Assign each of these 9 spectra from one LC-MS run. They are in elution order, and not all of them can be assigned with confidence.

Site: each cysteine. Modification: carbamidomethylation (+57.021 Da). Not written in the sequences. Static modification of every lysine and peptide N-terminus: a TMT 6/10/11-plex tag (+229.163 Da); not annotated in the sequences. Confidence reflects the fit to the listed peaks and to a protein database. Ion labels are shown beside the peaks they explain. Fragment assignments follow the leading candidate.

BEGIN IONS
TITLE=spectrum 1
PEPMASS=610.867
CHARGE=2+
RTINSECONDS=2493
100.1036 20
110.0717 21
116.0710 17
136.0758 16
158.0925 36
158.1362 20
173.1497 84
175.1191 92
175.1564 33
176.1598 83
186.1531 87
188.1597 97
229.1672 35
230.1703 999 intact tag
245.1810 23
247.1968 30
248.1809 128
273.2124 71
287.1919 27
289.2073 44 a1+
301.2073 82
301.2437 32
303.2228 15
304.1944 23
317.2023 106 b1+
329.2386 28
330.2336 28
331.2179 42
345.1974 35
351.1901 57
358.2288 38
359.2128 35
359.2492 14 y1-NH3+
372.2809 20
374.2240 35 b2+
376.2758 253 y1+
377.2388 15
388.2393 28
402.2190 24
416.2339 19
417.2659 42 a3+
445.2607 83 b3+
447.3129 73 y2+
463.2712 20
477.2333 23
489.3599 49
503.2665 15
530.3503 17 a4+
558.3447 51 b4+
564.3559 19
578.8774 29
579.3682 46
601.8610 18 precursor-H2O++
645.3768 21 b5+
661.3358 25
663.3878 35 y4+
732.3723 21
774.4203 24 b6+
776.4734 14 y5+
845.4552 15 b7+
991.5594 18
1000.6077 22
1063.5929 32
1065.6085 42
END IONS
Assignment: SGALSEAK
Match confidence: highly likely
Next best: -
PTMs: only the fixed ones; Backbone bonds with an ion: 7 of 7; Residues whose order the peaks leave open: none

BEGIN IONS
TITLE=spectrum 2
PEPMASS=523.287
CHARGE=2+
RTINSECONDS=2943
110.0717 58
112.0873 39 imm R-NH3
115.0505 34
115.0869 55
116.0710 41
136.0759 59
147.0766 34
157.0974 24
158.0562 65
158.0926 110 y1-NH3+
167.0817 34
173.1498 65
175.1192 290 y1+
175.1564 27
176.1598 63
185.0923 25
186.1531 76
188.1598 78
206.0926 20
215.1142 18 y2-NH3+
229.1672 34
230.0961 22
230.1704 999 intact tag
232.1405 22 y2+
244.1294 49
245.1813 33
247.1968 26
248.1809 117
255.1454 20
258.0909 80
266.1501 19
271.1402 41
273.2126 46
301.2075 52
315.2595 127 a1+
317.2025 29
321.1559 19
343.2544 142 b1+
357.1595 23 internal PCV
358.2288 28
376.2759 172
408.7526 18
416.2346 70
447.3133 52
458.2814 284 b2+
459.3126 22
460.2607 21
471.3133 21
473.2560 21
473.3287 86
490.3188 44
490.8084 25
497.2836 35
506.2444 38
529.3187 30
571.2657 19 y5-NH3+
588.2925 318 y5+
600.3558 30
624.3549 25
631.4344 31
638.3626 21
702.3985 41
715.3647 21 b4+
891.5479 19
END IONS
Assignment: LDPCVGR
Match confidence: more likely than not
Next best: -

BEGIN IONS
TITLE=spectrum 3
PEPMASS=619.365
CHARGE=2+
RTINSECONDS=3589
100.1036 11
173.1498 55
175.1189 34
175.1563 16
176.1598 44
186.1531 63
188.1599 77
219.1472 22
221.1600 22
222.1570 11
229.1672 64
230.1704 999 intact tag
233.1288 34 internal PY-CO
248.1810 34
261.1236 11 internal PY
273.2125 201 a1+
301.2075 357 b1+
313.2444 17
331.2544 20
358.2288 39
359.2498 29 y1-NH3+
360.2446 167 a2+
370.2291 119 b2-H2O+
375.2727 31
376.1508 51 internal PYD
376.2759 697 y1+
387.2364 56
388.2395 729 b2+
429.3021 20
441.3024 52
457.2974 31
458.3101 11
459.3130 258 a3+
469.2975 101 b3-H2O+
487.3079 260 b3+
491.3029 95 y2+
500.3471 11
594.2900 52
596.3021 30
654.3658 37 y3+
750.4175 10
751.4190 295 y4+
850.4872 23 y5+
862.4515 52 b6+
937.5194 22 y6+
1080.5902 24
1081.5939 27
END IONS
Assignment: ASVPYDK
Match confidence: highly likely
Next best: -
PTMs: only the fixed ones; Backbone bonds with an ion: 6 of 6; Residues whose order the peaks leave open: none

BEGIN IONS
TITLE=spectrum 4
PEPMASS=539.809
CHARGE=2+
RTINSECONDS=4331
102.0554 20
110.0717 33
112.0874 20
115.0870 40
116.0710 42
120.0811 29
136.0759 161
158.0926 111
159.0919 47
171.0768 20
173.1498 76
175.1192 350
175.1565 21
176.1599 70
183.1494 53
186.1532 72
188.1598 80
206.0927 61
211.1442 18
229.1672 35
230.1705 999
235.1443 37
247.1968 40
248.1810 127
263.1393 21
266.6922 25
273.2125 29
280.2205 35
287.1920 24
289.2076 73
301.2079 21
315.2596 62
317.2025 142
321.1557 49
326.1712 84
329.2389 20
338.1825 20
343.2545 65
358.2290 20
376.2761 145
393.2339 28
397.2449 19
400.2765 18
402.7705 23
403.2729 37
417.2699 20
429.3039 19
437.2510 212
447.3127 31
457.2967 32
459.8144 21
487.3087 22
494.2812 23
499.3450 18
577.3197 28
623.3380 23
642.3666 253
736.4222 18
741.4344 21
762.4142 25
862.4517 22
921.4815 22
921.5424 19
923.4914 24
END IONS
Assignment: no peptide assigned

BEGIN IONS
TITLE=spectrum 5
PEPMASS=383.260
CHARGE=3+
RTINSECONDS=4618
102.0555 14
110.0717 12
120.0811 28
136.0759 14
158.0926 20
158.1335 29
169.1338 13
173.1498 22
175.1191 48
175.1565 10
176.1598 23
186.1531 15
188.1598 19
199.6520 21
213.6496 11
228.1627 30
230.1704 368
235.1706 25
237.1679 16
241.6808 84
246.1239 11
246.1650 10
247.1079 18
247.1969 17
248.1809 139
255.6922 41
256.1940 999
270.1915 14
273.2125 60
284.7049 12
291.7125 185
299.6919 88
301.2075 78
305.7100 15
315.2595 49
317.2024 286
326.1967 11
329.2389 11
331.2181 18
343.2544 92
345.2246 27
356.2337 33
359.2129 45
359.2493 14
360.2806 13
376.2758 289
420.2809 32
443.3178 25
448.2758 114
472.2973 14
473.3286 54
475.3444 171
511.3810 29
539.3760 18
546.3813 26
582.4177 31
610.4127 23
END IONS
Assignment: unassigned

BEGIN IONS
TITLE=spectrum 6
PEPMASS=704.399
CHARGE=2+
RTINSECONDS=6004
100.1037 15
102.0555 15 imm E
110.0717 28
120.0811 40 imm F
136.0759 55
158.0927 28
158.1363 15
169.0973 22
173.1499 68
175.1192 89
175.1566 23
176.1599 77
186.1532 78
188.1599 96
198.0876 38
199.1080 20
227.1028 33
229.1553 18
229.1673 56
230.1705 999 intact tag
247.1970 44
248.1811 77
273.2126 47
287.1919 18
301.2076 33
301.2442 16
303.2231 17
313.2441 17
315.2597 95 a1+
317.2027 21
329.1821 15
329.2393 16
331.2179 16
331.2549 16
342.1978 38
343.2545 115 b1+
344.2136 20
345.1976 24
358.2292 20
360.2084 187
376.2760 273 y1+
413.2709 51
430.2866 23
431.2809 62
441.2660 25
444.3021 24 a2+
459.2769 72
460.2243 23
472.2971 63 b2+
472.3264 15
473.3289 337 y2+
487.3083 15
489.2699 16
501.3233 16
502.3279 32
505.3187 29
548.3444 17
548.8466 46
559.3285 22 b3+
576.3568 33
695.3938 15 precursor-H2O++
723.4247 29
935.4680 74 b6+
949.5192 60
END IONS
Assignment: IESFNDPK
Match confidence: less likely
Next best: -

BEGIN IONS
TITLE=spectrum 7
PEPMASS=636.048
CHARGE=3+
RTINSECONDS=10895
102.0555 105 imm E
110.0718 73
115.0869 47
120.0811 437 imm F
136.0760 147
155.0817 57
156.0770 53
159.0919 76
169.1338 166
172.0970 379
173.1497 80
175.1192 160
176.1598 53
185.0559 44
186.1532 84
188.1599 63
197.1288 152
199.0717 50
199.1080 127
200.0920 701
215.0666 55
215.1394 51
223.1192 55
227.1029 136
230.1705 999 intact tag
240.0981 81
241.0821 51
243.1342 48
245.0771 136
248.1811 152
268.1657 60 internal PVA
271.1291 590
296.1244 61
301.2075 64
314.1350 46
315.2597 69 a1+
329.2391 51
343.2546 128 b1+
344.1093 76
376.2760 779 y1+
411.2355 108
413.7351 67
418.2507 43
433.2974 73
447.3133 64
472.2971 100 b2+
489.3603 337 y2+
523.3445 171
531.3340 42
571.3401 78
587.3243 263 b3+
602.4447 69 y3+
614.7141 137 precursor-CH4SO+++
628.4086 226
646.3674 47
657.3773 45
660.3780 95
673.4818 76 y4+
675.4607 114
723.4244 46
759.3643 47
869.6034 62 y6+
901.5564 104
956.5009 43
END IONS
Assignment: LEDM(+15.99)RFPVALLK
Match confidence: highly likely
Next best: -
PTMs: oxidation on M4; Backbone bonds with an ion: 8 of 11; Protein's organism: Emiliania huxleyi; Residues whose order the peaks leave open: M4-F6, P7-V8

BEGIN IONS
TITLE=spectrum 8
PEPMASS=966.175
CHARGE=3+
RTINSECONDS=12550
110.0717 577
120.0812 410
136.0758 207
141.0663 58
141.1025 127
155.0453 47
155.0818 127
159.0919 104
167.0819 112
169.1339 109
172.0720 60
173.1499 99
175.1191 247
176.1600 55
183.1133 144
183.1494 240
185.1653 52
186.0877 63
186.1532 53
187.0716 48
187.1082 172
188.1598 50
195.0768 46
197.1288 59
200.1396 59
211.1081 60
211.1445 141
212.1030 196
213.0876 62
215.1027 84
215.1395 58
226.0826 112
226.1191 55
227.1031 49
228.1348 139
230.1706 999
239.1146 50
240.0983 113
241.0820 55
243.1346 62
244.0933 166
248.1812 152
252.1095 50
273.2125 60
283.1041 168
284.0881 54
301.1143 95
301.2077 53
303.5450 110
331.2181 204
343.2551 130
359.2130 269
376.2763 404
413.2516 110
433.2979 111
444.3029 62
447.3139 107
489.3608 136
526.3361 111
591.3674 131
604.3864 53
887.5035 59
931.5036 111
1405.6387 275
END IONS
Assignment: unknown

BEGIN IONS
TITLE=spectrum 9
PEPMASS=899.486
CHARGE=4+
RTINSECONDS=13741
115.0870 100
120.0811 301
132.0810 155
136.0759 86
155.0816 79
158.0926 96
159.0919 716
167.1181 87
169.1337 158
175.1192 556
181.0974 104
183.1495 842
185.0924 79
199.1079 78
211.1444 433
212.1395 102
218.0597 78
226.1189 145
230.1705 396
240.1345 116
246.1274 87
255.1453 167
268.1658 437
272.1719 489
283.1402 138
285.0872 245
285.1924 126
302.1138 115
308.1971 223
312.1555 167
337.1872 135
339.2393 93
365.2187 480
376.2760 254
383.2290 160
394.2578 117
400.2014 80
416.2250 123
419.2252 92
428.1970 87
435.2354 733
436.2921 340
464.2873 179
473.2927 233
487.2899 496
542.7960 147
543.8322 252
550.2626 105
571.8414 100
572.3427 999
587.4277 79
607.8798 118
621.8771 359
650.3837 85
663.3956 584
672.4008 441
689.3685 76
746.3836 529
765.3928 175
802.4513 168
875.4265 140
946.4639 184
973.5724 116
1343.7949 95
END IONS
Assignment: unassigned

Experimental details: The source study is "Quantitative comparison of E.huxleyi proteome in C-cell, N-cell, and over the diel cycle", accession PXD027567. The sample originates from Emiliania huxleyi. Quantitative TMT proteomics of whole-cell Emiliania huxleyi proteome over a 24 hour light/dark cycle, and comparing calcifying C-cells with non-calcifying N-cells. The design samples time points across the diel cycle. The enzyme used for digestion was trypsin. Instrument = Q Exactive HF; fragmentation = HCD.